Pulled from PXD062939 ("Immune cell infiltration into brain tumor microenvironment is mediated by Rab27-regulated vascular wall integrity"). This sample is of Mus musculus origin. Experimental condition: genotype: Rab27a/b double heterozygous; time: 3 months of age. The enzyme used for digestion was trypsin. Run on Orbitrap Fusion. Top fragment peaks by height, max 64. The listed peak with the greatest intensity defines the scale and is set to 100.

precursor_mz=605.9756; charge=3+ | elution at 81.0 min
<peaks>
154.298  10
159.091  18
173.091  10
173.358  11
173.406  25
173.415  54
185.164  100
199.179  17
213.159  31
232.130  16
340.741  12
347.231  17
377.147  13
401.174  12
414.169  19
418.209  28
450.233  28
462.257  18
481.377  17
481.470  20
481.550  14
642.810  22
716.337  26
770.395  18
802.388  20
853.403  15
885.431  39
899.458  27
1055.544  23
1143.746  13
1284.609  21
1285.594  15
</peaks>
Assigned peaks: a2 (185.16); b2 (213.16); y3 (347.23); FND internal (377.15); y4 (462.26); y11++ (642.81); y12++ (716.34); y14++ (802.39); y9 (1055.54); y11 (1284.61)
Peptide: VITAFNDDLN[Deamidated]HLDSLK
Chance of being right: 0.70
Runners-up: VITAFN[Deamidated]DDLNHLDSLK, probability 0.15
Source protein: Beta-globin (Hbbt1, A8DUL0)